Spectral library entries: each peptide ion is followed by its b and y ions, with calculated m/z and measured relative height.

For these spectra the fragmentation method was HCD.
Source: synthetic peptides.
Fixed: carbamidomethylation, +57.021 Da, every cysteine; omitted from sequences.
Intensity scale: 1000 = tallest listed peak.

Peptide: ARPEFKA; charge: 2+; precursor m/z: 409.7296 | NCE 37
218.1499 ... 90 y(2)+
228.1455 ... 190 b(2)+
296.1605 ... 20 y(5)++
325.1983 ... 30 b(3)+
365.2183 ... 40 y(3)+
374.2110 ... 150 y(6)++
454.2408 ... 1000 b(4)+
591.3137 ... 30 y(5)+
601.3093 ... 450 b(5)+
729.4042 ... 40 b(6)+
747.4148 ... 20 y(6)+

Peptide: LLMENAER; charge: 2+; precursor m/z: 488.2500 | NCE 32
175.1190 ... 70 y(1)+
227.1754 ... 160 b(2)+
304.1616 ... 20 y(2)+
375.1987 ... 20 y(3)+
489.2416 ... 180 y(4)+
618.2842 ... 310 y(5)+
749.3246 ... 1000 y(6)+
862.4088 ... 200 y(7)+

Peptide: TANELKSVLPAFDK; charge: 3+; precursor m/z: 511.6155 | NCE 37
147.1128 ... 200 y(1)+
173.0921 ... 230 b(2)+
262.1397 ... 310 y(2)+
287.1350 ... 50 b(3)+
289.1526 ... 190 y(5)++
329.1819 ... 10 b(6)++
409.2082 ... 370 y(3)+
416.1776 ... 120 b(4)+
480.2453 ... 270 y(4)+
502.7924 ... 20 y(9)++
529.2617 ... 70 b(5)+
577.2980 ... 1000 y(5)+
657.3566 ... 30 b(6)+
680.8772 ... 20 y(12)++
690.3821 ... 150 y(6)+
716.3958 ... 20 y(13)++
744.3887 ... 140 b(7)+
789.4505 ... 40 y(7)+
843.4570 ... 50 b(8)+
876.4825 ... 160 y(8)+
1004.5775 ... 60 y(9)+
1117.6616 ... 20 y(10)+

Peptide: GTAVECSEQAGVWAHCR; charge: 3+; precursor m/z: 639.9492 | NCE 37
159.0764 ... 130 b(2)+
175.1190 ... 140 y(1)+
230.1135 ... 170 b(3)+
236.6079 ... 30 y(3)++
329.1819 ... 60 b(4)+
335.1496 ... 270 y(2)+
365.1661 ... 80 y(5)++
414.7003 ... 10 y(6)++
443.2111 ... 30 y(7)++
472.2085 ... 450 y(3)+
478.7296 ... 20 y(8)++
543.2456 ... 560 y(4)+
650.7962 ... 70 y(11)++
729.3250 ... 1000 y(5)+
730.8115 ... 110 y(12)++
795.3328 ... 60 y(13)++
828.3934 ... 210 y(6)+
880.3856 ... 20 y(15)++
885.4148 ... 920 y(7)+
956.4519 ... 650 y(8)+
1084.5105 ... 330 y(9)+
1213.5531 ... 160 y(10)+
1300.5851 ... 220 y(11)+
1460.6157 ... 60 y(12)+

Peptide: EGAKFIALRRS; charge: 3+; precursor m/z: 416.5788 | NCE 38
106.0499 ... 10 y(1)+
187.0713 ... 40 b(2)+
262.1510 ... 40 y(2)+
301.6903 ... 80 y(5)++
358.2323 ... 260 y(6)++
431.7665 ... 1000 y(7)++
495.8140 ... 360 y(8)++
531.3362 ... 120 y(4)+
559.8433 ... 140 y(10)++
602.3733 ... 30 y(5)+
715.4573 ... 40 y(6)+

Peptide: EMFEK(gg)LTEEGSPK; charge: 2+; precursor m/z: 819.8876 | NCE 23
147.1128 ... 20 y(1)+
244.1656 ... 370 y(2)+
261.0904 ... 140 b(2)+
331.1976 ... 90 y(3)+
388.2191 ... 170 y(4)+
408.1588 ... 70 b(3)+
517.2617 ... 160 y(5)+
537.2014 ... 90 b(4)+
551.7906 ... 50 y(9)++
616.3119 ... 170 y(10)++
646.3043 ... 180 y(6)+
689.8461 ... 1000 y(11)++
747.3519 ... 500 y(7)+
755.3663 ... 110 y(12)++
779.3392 ... 180 b(5)+
860.4360 ... 540 y(8)+
892.4233 ... 160 b(6)+
993.4710 ... 80 b(7)+
1102.5739 ... 320 y(9)+
1122.5135 ... 80 b(8)+
1231.6165 ... 230 y(10)+
1251.5562 ... 60 b(9)+
1308.5776 ... 40 b(10)+
1378.6849 ... 120 y(11)+
1395.6096 ... 190 b(11)+

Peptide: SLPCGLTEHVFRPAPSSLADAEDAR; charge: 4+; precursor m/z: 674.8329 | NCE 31
175.1190 ... 282 y(1)+
201.1234 ... 423 b(2)+
246.1561 ... 774 y(2)+
361.1830 ... 113 y(3)+
490.2256 ... 183 y(4)+
561.2627 ... 465 y(5)+
566.2675 ... 56 y(11)++
583.9629 ... 70 b(16)+++
621.3028 ... 42 b(11)++
656.6572 ... 42 y(18)+++
674.3473 ... 211 b(19)+++
676.2897 ... 648 y(6)+
728.3630 ... 85 y(14)++
747.0416 ... 85 y(21)+++
747.3268 ... 563 y(7)+
779.3828 ... 56 b(22)+++
783.3983 ... 85 b(14)++
800.3851 ... 211 y(22)+++
801.8972 ... 225 y(15)++
832.7360 ... 1000 y(23)+++
851.4314 ... 169 y(16)++
860.4108 ... 85 y(8)+
870.4307 ... 56 y(24)+++
875.4407 ... 253 b(16)++
918.9567 ... 42 b(17)++
919.9608 ... 253 y(17)++
947.4429 ... 70 y(9)+
984.4821 ... 113 y(18)++
1034.4749 ... 70 y(10)+
1035.0060 ... 155 y(19)++
1091.5480 ... 56 y(20)++
1120.0587 ... 239 y(21)++
1131.5277 ... 42 y(11)+
1200.0741 ... 42 y(22)++

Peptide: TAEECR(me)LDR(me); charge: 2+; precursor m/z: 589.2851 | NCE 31
173.0921 ... 360 b(2)+
189.1346 ... 1000 y(1)+
294.1848 ... 40 y(4)++
302.1347 ... 110 b(3)+
304.1616 ... 90 y(2)+
374.2001 ... 680 y(5)++
417.2456 ... 130 y(3)+
431.1772 ... 20 b(4)+
438.7214 ... 360 y(6)++
495.2215 ... 20 b(8)++
503.2427 ... 70 y(7)++
538.7613 ... 100 y(8)++
761.3246 ... 20 b(6)+
874.4088 ... 50 b(7)+
989.4357 ... 930 b(8)+

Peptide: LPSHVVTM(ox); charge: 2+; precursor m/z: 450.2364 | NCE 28
166.0532 ... 880 y(1)+
211.1441 ... 70 b(2)+
267.1009 ... 1000 y(2)+
298.1761 ... 10 b(3)+
317.1896 ... 20 b(6)++
366.1693 ... 100 y(3)+
367.7134 ... 20 b(7)++
393.6944 ... 580 y(7)++
435.2350 ... 110 b(4)+
465.2378 ... 50 y(4)+
534.3035 ... 350 b(5)+
602.2966 ... 50 y(5)+
633.3719 ... 430 b(6)+
689.3287 ... 170 y(6)+
734.4196 ... 160 b(7)+
786.3815 ... 590 y(7)+

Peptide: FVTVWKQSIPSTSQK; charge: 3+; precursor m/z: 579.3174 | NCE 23
247.1441 ... 170 b(2)+
324.1716 ... 440 y(6)++
348.1918 ... 40 b(3)+
445.2502 ... 10 b(7)++
447.2602 ... 20 b(4)+
463.2511 ... 10 y(4)+
488.7662 ... 90 b(8)++
545.3082 ... 40 b(9)++
550.2831 ... 30 y(5)+
552.3064 ... 20 y(10)++
633.3395 ... 40 b(5)+
645.3461 ... 120 y(11)++
647.3359 ... 1000 y(6)+
694.8802 ... 60 y(12)++
745.4041 ... 680 y(13)++
760.4199 ... 10 y(7)+
761.4344 ... 10 b(6)+
794.9383 ... 30 y(14)++
847.4520 ... 20 y(8)+
889.4930 ... 10 b(7)+
975.5106 ... 10 y(9)+
976.5251 ... 140 b(8)+
1089.6091 ... 60 b(9)+

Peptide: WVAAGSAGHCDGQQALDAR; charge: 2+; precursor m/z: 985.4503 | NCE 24
175.1190 ... 70 y(1)+
246.1561 ... 910 y(2)+
286.1550 ... 70 b(2)+
357.1921 ... 160 b(3)+
361.1830 ... 120 y(3)+
428.2292 ... 70 b(4)+
474.2671 ... 120 y(4)+
545.3042 ... 120 y(5)+
635.7833 ... 40 y(11)++
643.3198 ... 100 b(7)+
664.2940 ... 50 y(12)++
673.3628 ... 80 y(6)+
743.3286 ... 70 y(14)++
771.8394 ... 170 y(15)++
807.3579 ... 460 y(16)++
837.4002 ... 200 b(9)+
842.8765 ... 1000 y(17)++
858.4428 ... 300 y(8)+
892.4106 ... 120 y(18)++
973.4697 ... 100 y(9)+
1112.4578 ... 140 b(11)+
1133.5004 ... 260 y(10)+
1270.5593 ... 150 y(11)+
1327.5808 ... 330 y(12)+
1398.6179 ... 160 y(13)+
1485.6499 ... 90 y(14)+
1542.6714 ... 80 y(15)+
1609.7177 ... 90 b(16)+
1684.7456 ... 90 y(17)+
1724.7445 ... 410 b(17)+

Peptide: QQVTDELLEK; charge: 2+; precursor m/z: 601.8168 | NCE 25
147.1128 ... 170 y(1)+
257.1244 ... 180 b(2)+
276.1554 ... 180 y(2)+
356.1928 ... 50 b(3)+
389.2395 ... 140 y(3)+
424.2240 ... 40 y(7)++
473.7582 ... 130 y(8)++
502.3235 ... 120 y(4)+
537.7875 ... 10 y(9)++
631.3661 ... 230 y(5)+
746.3931 ... 410 y(6)+
814.3941 ... 10 b(7)+
847.4407 ... 1000 y(7)+
946.5092 ... 540 y(8)+
1056.5208 ... 10 b(9)+
1074.5677 ... 20 y(9)+

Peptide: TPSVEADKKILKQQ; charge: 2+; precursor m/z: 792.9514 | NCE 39
147.0764 ... 280 y(1)+
199.1077 ... 1000 b(2)+
275.1350 ... 300 y(2)+
286.1397 ... 630 b(3)+
385.2082 ... 240 b(4)+
403.2299 ... 550 y(3)+
514.2507 ... 210 b(5)+
516.3140 ... 250 y(4)+
585.2878 ... 110 b(6)+
629.3981 ... 140 y(5)+
693.9012 ... 50 y(12)++
700.3148 ... 160 b(7)+
742.4276 ... 90 y(13)++
757.4930 ... 170 y(6)+
828.4098 ... 90 b(8)+
885.5880 ... 210 y(7)+
956.5048 ... 190 b(9)+
1000.6149 ... 100 y(8)+
1069.5887 ... 80 b(10)+
1071.6521 ... 120 y(9)+
1182.6729 ... 100 b(11)+
1200.6947 ... 150 y(10)+
1386.7952 ... 120 y(12)+

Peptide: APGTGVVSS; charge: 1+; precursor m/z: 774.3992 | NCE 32
169.0972 ... 170 b(2)+
226.1186 ... 100 b(3)+
327.1663 ... 260 b(4)+
384.1878 ... 230 b(5)+
483.2562 ... 1000 b(6)+
582.3246 ... 630 b(7)+
669.3566 ... 170 b(8)+
703.3621 ... 390 y(8)+